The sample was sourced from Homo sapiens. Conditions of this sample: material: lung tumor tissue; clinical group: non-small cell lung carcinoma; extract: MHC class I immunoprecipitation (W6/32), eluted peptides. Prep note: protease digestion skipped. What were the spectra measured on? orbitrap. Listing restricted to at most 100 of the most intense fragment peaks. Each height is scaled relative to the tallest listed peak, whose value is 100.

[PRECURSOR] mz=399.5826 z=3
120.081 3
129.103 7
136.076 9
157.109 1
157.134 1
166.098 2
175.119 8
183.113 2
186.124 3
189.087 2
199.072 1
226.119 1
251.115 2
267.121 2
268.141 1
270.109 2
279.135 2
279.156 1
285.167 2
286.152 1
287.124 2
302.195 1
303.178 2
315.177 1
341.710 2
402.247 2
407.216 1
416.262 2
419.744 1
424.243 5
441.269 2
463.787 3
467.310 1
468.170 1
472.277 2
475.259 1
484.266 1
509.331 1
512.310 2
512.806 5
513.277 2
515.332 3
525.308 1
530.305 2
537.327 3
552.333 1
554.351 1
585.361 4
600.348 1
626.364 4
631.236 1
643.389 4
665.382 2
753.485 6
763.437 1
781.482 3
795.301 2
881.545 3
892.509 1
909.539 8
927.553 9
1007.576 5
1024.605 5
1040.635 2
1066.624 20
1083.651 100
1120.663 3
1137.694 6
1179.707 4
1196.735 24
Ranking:
  RQRLQVQRI 0.90
Chemical formula: C50H93N21O13
Theoretical neutral mass: 1195.7262 Da
Precursor error: -0.2 ppm
Intensity explained: 24%
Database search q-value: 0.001
Observed mass: 1195.726 Da
Residues the ladder does not order: R8-I9
Assigned peaks: 268.141 = b2-NH3, 285.167 = b2, 341.710 = b5++, 416.262 = y3, 424.243 = b3-NH3, 441.269 = b3, 512.310 = y8-NH3++, 515.332 = y4, 537.327 = b4-NH3, 554.351 = b4, 626.364 = y5-NH3, 643.389 = y5, 665.382 = b5-NH3, 753.485 = a6, 781.482 = b6, 881.545 = a7, 892.509 = b7-NH3, 909.539 = b7, 1040.635 = y8, 1196.735 = prec